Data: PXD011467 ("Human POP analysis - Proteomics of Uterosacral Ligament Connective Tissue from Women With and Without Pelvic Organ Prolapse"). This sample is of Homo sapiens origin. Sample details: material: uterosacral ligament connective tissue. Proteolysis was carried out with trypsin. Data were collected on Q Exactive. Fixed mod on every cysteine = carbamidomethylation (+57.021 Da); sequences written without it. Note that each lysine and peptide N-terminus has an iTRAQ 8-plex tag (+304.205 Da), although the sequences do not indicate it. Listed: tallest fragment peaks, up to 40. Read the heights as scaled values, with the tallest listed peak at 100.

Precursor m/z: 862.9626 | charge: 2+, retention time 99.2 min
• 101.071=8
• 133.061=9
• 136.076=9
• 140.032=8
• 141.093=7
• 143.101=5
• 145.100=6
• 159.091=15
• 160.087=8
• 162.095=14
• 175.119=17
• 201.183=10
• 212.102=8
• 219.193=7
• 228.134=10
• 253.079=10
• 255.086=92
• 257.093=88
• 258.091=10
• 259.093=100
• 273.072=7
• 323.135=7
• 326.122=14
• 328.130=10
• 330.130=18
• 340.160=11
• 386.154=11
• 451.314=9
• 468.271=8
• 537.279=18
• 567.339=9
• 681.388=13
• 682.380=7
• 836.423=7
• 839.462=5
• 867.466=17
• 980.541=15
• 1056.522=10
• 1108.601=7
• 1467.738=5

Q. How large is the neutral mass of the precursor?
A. Computed: 1723.911 Da. Method: (m/z − 1.00728) × 2.

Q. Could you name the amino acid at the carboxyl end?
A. Asparagine (N).

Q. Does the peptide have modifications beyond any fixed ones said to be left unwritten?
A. Nope.

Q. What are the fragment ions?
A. 101.071 [imm Q]; 133.061 [y1]; 136.076 [imm Y]; 159.091 [imm W]; 468.271 [b1]; 567.339 [b2]; 681.388 [b3]; 839.462 [a4]; 867.466 [b4]; 980.541 [b5]; 1108.601 [b6]

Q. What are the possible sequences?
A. YVNWIQQTIAAN - 0.99

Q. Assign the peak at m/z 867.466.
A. m/z 867.466 is labelled b4, which refers to the first 4 residues (YVNW), charge 1+.

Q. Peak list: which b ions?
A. b1, b2, b3, b4, b5 and b6.

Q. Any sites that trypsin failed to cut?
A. None present.